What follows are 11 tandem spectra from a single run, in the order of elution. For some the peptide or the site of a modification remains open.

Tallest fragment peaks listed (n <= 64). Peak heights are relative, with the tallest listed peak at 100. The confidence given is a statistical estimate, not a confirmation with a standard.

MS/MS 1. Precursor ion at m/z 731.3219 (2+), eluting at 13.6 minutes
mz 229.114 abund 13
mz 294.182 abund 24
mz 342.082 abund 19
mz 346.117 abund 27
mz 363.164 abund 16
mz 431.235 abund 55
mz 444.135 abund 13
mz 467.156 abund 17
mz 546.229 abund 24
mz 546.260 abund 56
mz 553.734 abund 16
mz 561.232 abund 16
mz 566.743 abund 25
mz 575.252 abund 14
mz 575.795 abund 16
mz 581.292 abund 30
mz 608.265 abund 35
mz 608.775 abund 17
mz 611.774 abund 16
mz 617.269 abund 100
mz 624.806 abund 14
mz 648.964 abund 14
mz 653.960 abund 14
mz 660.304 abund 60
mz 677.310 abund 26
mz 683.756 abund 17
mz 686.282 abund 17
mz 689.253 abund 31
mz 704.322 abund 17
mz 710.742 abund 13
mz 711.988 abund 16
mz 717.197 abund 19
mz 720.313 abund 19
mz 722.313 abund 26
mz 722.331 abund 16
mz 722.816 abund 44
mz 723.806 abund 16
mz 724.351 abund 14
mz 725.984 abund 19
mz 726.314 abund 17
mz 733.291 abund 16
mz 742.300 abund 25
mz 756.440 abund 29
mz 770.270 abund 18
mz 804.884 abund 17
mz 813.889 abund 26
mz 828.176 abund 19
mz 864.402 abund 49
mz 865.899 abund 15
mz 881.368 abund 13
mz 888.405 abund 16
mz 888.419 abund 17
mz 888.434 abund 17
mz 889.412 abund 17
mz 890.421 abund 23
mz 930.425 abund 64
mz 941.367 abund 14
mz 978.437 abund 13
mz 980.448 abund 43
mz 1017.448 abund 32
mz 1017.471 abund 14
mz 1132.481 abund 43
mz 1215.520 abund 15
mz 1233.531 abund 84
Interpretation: EVTDEDLNN(deam)HFK
Match probability: 95%
Other candidates: nothing close
Modifications: deamidation on N9; Molecular formula: C62H92N16O25; Calculated mass: 1460.6420 Da
Peaks accounted for: {"229.114": "b2", "294.182": "y2", "431.235": "y3", "546.260": "y4", "566.743": "y9(2+)", "608.265": "y10-18(2+)", "617.269": "y10(2+)", "660.304": "y5", "689.253": "b6", "722.331": "precursor-18(2+)", "722.816": "precursor-17(2+)", "888.419": "y7", "1017.471": "y8", "1132.481": "y9", "1215.520": "y10-18", "1233.531": "y10"}

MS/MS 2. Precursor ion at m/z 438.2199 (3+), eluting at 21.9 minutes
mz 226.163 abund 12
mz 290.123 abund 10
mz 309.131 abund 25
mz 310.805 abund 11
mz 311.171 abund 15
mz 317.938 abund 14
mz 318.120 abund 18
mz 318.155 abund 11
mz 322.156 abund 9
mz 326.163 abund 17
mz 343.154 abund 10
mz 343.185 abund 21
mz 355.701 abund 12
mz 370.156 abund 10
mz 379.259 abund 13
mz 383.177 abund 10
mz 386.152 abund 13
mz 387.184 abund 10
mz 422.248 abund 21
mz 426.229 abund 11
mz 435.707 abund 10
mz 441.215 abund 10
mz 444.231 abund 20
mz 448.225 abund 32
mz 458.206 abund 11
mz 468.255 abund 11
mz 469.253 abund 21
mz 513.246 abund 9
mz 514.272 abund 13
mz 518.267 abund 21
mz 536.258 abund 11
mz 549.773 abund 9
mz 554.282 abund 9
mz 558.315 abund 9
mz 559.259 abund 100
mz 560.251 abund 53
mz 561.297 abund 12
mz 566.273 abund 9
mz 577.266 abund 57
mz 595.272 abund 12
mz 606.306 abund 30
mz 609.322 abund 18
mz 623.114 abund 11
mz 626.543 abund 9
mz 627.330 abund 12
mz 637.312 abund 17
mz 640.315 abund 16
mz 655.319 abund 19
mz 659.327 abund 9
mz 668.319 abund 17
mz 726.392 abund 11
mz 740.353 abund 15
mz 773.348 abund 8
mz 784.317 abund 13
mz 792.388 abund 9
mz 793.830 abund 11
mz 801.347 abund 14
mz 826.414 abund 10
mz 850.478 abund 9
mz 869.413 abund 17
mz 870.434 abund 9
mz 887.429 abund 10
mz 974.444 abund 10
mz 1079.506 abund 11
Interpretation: T(-h2o)WRPNVELC(cam)R
Match probability: 40%
Other candidates: TWRPNVE(-h2o)LC(cam)R (prob. 30%)
The peaks do not settle the modification site.
Peaks accounted for, assuming the first: {"318.120": "y2-17", "387.184": "y6-17(2+)", "426.229": "b3", "435.707": "y7-17(2+)", "444.231": "y7(2+)", "448.225": "y3", "559.259": "y4-18", "560.251": "y4-17", "577.266": "y4", "606.306": "y9-18(2+)", "609.322": "a5", "637.312": "b5", "659.327": "y5-17", "773.348": "y6-17", "869.413": "y7-18", "887.429": "y7"}

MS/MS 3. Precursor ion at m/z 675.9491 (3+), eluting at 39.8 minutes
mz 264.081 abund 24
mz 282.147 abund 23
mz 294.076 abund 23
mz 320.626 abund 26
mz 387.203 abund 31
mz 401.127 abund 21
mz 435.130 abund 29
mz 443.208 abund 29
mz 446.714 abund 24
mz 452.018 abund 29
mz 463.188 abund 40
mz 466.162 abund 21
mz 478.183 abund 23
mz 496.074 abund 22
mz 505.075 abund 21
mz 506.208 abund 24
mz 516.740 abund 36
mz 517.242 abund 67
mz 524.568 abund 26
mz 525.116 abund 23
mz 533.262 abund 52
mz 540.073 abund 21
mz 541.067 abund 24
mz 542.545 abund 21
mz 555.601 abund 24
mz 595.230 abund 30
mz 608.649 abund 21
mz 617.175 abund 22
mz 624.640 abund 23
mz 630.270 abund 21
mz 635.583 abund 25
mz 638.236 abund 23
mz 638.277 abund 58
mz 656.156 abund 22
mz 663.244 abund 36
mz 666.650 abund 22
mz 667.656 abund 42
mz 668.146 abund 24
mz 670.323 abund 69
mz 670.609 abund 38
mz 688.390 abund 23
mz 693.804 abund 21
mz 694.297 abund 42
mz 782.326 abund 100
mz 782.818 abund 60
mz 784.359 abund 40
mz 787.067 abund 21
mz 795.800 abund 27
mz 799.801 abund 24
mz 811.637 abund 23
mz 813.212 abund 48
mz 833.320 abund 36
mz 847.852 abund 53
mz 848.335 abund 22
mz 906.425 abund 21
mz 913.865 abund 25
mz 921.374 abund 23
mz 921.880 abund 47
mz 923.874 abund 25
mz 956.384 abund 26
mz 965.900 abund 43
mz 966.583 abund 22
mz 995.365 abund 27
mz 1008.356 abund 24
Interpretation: PSFMC(cam)QAGDFTNHNGTGGK
Match probability: 99%
Other candidates: nothing close
Modifications: carbamidomethylation on C5; Molecular formula: C84H124N26O29S2; Calculated mass: 2024.8469 Da; Termini: one end was not made by the enzyme
Peaks accounted for: {"443.208": "y9(2+)", "516.740": "y10(2+)", "533.262": "y6", "638.277": "y13(2+)", "670.323": "y7", "693.804": "y14-17(2+)", "782.326": "y15(2+)", "784.359": "y8", "795.800": "b14-17(2+)", "847.852": "y16(2+)", "921.374": "y17(2+)", "921.880": "y17(2+) iso1", "956.384": "y18-17(2+)"}

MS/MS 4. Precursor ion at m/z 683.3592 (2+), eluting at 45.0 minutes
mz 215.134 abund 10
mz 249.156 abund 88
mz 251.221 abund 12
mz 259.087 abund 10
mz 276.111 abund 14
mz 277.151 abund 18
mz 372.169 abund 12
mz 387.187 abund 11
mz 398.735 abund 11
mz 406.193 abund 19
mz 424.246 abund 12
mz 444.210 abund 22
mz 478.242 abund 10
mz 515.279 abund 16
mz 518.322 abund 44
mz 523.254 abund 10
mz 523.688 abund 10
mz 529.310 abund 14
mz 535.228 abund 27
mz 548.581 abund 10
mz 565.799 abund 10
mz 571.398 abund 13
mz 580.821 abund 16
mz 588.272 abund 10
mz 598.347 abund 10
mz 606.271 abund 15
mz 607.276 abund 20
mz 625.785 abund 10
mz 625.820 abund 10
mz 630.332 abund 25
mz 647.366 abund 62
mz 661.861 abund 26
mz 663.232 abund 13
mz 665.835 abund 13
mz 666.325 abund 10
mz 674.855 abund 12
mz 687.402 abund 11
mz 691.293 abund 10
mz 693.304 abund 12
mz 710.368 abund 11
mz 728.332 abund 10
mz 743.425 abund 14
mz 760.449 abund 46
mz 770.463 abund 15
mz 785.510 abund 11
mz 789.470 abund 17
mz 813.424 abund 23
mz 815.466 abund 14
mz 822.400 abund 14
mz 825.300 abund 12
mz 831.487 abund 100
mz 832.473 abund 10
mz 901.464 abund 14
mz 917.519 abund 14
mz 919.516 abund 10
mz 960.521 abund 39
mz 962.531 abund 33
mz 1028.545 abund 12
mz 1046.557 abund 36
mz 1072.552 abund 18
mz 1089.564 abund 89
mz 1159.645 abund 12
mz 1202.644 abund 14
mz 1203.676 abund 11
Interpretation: YIEEAIEK(carb)LSK
Match probability: 90%
Other candidates: nothing close
Modifications: carbamylation on K8; Molecular formula: C61H100N14O21; Calculated mass: 1364.7187 Da
Peaks accounted for: {"249.156": "a2", "277.151": "b2", "406.193": "b3", "518.322": "y4", "535.228": "b4", "606.271": "b5", "630.332": "y5-17", "647.366": "y5", "674.855": "precursor-17(2+)", "743.425": "y6-17", "760.449": "y6", "831.487": "y7", "960.521": "y8", "1072.552": "y9-17", "1089.564": "y9", "1202.644": "y10"}

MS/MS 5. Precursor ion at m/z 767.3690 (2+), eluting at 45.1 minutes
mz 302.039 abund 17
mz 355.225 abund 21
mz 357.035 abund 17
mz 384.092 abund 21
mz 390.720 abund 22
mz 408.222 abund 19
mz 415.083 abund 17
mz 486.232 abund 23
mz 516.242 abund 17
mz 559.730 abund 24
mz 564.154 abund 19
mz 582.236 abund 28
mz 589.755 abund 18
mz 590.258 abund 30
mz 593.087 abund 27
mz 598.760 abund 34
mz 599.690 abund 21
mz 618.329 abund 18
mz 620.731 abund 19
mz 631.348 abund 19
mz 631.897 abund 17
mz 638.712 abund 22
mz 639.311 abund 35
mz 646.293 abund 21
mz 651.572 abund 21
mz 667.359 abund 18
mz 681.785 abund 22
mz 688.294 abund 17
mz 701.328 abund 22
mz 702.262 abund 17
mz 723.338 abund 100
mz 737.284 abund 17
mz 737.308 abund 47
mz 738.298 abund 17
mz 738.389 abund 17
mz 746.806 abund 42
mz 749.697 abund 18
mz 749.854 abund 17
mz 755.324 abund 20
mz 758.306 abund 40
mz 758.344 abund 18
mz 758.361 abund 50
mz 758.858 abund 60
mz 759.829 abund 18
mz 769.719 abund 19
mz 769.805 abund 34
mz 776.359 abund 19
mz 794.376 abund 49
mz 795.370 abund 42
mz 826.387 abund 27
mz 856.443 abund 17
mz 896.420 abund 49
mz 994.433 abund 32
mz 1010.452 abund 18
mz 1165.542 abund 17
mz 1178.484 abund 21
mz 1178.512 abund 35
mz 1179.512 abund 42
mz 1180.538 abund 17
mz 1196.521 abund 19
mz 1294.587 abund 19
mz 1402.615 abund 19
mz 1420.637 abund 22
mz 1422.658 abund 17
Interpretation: LQ(-nh3)IWDTAGQESFR
Match probability: 30%
Other candidates: nothing close
Peaks accounted for: {"516.242": "int(IWDT)", "589.755": "y10-18(2+)", "590.258": "y10-17(2+)", "598.760": "y10(2+)", "639.311": "b5", "646.293": "y11-18(2+)", "723.338": "y6", "758.361": "precursor-18(2+)", "758.858": "precursor-17(2+)", "776.359": "y7-18", "794.376": "y7", "1010.452": "y9", "1178.512": "y10-18", "1179.512": "y10-17", "1196.521": "y10", "1402.615": "y12-18", "1420.637": "y12"}

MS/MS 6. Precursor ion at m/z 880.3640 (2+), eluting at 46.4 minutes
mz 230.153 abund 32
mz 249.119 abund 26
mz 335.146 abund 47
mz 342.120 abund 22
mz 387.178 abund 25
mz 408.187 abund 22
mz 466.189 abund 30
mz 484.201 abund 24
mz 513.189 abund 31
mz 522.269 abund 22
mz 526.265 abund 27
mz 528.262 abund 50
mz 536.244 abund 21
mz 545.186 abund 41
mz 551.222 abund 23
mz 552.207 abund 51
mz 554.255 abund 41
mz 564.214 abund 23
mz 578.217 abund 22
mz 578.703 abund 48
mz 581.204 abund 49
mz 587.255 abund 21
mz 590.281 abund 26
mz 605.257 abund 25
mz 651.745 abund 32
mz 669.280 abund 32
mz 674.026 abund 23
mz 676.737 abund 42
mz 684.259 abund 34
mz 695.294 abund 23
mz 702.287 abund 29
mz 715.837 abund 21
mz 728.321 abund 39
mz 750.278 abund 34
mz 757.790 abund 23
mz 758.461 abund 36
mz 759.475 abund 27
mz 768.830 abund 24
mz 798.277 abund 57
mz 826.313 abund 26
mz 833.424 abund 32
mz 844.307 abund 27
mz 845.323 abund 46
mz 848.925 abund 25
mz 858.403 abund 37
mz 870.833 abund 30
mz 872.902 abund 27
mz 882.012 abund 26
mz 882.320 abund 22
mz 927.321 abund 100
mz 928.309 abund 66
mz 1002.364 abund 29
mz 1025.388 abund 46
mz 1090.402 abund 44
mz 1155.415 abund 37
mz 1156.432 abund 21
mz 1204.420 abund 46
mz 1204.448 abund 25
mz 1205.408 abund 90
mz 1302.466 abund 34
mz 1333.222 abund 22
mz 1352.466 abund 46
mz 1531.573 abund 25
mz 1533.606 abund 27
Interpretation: NGHNEMDEPMFTQPL
Match probability: 70%
Other candidates: nothing close
Peaks accounted for: {"552.207": "b5", "578.217": "b10(2+)", "651.745": "b11(2+)", "757.790": "b13-17(2+)", "798.277": "b7", "833.424": "y7", "927.321": "b8", "1155.415": "b10", "1302.466": "b11", "1531.573": "b13"}

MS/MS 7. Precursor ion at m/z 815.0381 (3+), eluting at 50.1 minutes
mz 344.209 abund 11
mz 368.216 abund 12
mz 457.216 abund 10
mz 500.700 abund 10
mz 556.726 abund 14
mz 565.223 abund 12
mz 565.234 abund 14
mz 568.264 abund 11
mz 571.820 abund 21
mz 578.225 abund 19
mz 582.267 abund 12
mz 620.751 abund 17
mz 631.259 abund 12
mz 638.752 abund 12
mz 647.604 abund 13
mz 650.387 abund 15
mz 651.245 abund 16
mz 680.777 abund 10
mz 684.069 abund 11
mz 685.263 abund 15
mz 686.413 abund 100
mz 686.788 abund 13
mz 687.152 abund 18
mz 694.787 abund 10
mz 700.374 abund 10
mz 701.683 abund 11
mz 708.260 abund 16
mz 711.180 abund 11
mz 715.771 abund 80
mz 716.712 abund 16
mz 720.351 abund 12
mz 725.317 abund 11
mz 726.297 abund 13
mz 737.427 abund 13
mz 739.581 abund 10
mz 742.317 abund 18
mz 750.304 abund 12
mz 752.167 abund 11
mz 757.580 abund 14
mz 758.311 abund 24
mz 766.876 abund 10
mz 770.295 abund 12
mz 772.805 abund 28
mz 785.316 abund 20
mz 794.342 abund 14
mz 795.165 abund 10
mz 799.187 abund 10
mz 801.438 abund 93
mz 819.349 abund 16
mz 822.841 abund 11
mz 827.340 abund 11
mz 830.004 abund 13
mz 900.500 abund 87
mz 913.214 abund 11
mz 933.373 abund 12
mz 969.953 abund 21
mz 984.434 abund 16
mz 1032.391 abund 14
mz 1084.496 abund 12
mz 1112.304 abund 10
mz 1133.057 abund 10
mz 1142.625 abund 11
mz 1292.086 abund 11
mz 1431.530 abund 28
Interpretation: GDPEKEEEEEEELVDPLTTVR
Match probability: 90%
Other candidates: nothing close
Modifications: none; Molecular formula: C102H163N25O44; Calculated mass: 2442.1286 Da; Termini: one end was not made by the enzyme
Peaks accounted for: {"571.820": "y10(2+)", "578.225": "b10-17(2+)", "651.245": "b11(2+)", "686.413": "y6", "715.771": "b12(2+)", "742.317": "int(PEKEEE)", "785.316": "b7", "801.438": "y7", "900.500": "y8", "984.434": "b17(2+)", "1142.625": "y10"}

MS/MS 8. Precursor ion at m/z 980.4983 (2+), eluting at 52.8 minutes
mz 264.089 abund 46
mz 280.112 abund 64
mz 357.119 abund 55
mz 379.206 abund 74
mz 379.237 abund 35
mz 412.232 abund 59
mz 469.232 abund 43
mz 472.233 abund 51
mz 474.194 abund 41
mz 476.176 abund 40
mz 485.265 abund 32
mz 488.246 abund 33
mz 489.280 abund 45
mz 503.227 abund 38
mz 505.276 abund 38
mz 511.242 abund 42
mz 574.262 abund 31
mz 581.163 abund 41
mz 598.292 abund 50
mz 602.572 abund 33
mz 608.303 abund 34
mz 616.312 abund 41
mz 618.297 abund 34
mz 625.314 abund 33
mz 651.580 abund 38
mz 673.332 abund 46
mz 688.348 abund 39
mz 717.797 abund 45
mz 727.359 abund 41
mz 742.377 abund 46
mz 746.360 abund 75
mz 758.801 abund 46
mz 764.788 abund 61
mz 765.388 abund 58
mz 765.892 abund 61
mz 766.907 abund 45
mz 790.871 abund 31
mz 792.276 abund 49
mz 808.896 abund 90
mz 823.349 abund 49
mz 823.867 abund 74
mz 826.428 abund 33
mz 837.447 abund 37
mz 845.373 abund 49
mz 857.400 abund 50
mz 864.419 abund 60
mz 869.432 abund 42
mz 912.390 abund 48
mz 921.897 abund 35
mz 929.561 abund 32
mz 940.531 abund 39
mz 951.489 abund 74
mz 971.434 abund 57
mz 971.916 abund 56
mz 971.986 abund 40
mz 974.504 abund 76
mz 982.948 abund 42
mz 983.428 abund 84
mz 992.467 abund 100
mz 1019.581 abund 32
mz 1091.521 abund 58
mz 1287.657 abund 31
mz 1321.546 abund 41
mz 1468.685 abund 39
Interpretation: MLVSGQGPVVEN(deam)AQGLGFR
Match probability: 35%
Other candidates: MLVSGQGPVVENAQ(deam)GLGFR (prob. 20%)
The peaks do not settle the modification site.
Peaks accounted for, assuming the first: {"379.206": "y3", "488.246": "b5", "598.292": "b6-18", "616.312": "b6", "673.332": "b7", "765.388": "y15(2+)", "765.892": "y15(2+) iso1", "808.896": "y16(2+)", "869.432": "b9", "951.489": "b10-17", "971.986": "precursor-17(2+)", "992.467": "y9", "1091.521": "y10", "1287.657": "y12", "1468.685": "b15"}

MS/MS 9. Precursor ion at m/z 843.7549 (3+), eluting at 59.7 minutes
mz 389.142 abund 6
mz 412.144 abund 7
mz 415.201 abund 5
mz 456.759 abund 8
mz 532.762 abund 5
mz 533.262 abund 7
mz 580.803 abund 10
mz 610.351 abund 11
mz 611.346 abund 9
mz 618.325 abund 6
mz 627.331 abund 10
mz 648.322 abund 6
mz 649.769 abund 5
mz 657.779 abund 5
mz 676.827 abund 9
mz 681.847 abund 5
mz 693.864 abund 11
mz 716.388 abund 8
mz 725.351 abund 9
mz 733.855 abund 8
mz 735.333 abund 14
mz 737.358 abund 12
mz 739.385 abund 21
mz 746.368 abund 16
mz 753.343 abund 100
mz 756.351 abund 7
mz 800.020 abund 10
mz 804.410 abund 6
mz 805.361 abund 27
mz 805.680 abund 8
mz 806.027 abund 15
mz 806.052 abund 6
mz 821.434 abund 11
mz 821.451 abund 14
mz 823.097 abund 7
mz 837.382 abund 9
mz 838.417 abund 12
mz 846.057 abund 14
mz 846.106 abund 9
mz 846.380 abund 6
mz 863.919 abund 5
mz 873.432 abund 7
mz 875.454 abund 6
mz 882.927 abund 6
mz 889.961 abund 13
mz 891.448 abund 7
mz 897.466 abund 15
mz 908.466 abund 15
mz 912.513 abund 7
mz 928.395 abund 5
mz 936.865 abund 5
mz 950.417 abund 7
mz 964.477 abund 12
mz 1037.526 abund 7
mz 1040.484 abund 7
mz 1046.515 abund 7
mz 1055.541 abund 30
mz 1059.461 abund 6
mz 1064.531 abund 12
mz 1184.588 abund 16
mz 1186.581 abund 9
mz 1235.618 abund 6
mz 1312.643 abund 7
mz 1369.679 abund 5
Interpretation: none found

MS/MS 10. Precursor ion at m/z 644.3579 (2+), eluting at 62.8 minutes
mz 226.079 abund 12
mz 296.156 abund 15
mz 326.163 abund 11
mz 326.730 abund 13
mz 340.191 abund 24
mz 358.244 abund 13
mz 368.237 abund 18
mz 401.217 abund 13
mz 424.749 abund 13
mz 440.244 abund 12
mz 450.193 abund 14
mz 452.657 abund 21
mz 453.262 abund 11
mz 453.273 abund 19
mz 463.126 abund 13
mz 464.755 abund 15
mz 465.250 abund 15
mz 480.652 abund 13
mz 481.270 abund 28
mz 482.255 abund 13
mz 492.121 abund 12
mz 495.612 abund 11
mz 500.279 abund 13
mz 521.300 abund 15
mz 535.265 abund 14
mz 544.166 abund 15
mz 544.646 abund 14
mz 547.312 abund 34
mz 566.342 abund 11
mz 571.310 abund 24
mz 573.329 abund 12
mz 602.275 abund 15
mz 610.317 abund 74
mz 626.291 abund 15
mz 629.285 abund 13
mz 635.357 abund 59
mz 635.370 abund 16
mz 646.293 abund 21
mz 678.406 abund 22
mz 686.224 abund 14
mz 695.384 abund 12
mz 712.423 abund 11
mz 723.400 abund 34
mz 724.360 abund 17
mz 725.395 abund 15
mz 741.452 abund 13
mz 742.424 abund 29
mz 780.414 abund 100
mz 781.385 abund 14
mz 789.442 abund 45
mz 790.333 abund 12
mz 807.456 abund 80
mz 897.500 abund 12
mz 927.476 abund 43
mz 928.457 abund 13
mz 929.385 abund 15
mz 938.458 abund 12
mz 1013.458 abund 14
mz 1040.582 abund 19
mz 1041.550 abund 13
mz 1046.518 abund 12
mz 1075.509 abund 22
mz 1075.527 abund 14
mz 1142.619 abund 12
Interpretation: no reliable match

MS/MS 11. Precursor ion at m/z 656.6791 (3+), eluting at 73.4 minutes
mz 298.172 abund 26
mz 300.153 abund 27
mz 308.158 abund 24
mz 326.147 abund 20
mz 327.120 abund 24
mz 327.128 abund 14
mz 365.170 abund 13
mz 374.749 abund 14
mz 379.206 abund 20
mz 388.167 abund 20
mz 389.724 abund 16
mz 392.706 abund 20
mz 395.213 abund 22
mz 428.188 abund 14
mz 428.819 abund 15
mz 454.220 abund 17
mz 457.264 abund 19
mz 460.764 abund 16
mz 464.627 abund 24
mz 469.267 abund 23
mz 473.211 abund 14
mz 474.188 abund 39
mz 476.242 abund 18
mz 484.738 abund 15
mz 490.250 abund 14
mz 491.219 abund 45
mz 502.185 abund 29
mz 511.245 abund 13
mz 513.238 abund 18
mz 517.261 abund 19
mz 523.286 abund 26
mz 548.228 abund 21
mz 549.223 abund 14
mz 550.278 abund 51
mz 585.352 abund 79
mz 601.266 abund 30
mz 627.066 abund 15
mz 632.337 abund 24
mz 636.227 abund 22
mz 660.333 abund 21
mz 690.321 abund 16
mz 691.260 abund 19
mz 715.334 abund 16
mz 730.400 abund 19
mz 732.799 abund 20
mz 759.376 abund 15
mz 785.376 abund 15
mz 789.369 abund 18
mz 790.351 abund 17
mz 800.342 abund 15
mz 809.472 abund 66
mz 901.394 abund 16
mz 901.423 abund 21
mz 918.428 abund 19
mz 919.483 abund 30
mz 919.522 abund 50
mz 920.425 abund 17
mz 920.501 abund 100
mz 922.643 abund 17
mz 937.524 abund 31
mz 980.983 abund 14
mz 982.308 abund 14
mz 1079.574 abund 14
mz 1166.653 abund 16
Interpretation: QFQSQLADLQQ(-nh3)LPDILK
Match probability: 35%
Other candidates: nothing close
Peaks accounted for: {"300.153": "int(LAD)", "460.764": "y8-17(2+)", "469.267": "y8(2+)", "473.211": "b4-18", "474.188": "b4-17", "491.219": "b4", "585.352": "y5", "601.266": "b5-18", "715.334": "b6-17", "730.400": "y13-18(2+)", "785.376": "b7-18", "809.472": "y7", "901.394": "b8-17", "918.428": "b8", "919.522": "y8-18", "920.501": "y16(2+)", "937.524": "y8"}

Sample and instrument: Conditions of this sample: organism: Macaca fascicularis; material: sperm. enzyme=trypsin. These spectra were measured on timsTOF Pro.